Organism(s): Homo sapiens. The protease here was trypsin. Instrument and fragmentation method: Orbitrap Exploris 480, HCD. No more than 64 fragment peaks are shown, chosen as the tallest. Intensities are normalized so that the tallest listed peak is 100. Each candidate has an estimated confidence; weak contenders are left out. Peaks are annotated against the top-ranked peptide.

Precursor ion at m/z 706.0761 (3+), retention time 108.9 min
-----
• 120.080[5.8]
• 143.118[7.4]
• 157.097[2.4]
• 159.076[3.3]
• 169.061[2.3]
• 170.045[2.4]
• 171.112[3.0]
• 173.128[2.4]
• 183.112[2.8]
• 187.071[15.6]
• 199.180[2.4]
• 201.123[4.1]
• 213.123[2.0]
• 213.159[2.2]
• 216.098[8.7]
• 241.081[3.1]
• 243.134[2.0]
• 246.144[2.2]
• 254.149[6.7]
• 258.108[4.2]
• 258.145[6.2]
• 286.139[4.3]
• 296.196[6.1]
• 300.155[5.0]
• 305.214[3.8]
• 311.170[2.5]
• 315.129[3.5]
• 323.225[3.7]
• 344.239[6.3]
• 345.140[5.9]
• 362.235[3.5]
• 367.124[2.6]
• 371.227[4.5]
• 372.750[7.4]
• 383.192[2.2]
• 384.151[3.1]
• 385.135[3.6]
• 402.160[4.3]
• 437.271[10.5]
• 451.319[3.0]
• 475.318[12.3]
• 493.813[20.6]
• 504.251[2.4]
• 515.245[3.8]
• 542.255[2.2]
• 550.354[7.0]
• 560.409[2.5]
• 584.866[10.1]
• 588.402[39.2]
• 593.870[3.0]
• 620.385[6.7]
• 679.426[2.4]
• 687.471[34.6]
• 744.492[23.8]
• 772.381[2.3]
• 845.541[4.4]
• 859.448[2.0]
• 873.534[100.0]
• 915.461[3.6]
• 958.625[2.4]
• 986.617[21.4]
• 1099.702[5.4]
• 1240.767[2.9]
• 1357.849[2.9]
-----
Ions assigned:
143.118	int AV-CO
157.097	int VG
159.076	int SA
169.061	int GE-H2O
171.112	int AV
173.128	int LS-CO
183.112	int LS-H2O
187.071	int GE
201.123	int LS
213.159	int LV
216.098	int SQ
243.134	int EI
246.144	y2
258.108	int QE
258.145	int SAV
286.139	y3-NH3
300.155	int GEI
305.214	whole tag
315.129	int QEG
345.140	int SQE
362.235	b1
371.227	int LSAV
402.160	int SQEG
475.318	b2
542.255	y5-H2O
560.409	a3
588.402	b3
687.471	b4
744.492	b5
845.541	a6
859.448	y8
873.534	b6
958.625	a7
986.617	b7
1099.702	b8
Call: [TMTpro]-GLLVGEILSAVLSQEGIN
Reliability: secure, 99%
Elemental formula: C88[13C]7H163N21[15N]2O30 | Calculated monoisotopic mass: 2115.2112 Da | Error: -2.2 ppm | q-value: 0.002 | Protein: Complement C5 (C5, P01031) | Protein positions: 981-998 | Protein's organism: Homo sapiens | Observed mass: 2115.206 Da | Order not shown by the fragments: S9-A10, V11-G16, I17-N18